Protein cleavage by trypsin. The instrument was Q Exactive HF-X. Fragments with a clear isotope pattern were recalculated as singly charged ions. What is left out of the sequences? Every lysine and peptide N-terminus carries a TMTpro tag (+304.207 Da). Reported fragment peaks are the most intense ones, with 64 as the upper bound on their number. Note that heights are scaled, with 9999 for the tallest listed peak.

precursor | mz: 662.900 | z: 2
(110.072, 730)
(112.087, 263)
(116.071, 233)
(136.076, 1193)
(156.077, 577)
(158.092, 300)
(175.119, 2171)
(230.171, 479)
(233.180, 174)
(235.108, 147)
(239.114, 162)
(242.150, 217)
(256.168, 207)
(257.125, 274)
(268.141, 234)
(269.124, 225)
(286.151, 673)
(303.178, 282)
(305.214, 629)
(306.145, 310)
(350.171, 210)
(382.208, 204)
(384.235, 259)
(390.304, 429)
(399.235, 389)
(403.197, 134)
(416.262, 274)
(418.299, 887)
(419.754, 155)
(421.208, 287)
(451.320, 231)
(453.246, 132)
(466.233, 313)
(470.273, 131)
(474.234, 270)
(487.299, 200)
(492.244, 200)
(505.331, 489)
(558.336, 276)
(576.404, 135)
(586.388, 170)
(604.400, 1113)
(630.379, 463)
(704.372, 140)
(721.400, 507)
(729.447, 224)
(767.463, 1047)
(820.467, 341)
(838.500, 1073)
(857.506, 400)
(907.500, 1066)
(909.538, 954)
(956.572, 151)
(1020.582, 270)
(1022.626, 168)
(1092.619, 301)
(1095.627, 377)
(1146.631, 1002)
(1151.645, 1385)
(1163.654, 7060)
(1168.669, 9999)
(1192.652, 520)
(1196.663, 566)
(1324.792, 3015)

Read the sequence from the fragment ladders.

Precursor (2+) at m/z 662.900: neutral mass 1323.785 Da.

Stepping through the y ions from the C-terminus, beginning from water plus a proton (19.018):
y1 175.119: +156.101 = R
y2 303.178: +128.059 = Q
y3 416.262: +113.084 = L/I
y4 487.299: +71.037 = A
y5 558.336: +71.037 = A
y6 721.400: +163.064 = Y
y7 820.467: +99.067 = V
y8 907.500: +87.033 = S
Going from the last y ion to the whole peptide (MH+): 417.29 = L/I with the terminal +304.21

The b ladder begins at 1.007 (a proton) and is read from the N-terminus:
b1 418.299: +417.292 = L/I with the terminal +304.21
b2 505.331: +87.032 = S
b3 604.400: +99.069 = V
b4 767.463: +163.063 = Y
b5 838.500: +71.037 = A
b6 909.538: +71.038 = A
b7 1022.626: +113.088 = L/I
End of the b ladder to MH+ - H2O: 284.16 = a gap consistent with Q + R

The matched peptide is LSVYAALQR, calculated mass 1323.784 Da. These steps cannot tell L from I.

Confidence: 0.99
Fragment matches: imm. R-NH3 at 112.087; imm. Y at 136.076; y1-NH3 at 158.092; y1 at 175.119; int. AAL at 256.168; y2-NH3 at 286.151; y2 at 303.178; whole tag at 305.214; int. YAA at 306.145; int. SVY at 350.171; a1 at 390.304; y3-NH3 at 399.235; y3 at 416.262; b1 at 418.299; int. SVYA at 421.208; y4-NH3 at 470.273; y4 at 487.299; b2 at 505.331; y5 at 558.336; a3 at 576.404; b3-H2O at 586.388; b3 at 604.400; y6-NH3 at 704.372; y6 at 721.400; b4 at 767.463; y7 at 820.467; b5 at 838.500; y8 at 907.500; b6 at 909.538; b7 at 1022.626; precursor at 1324.792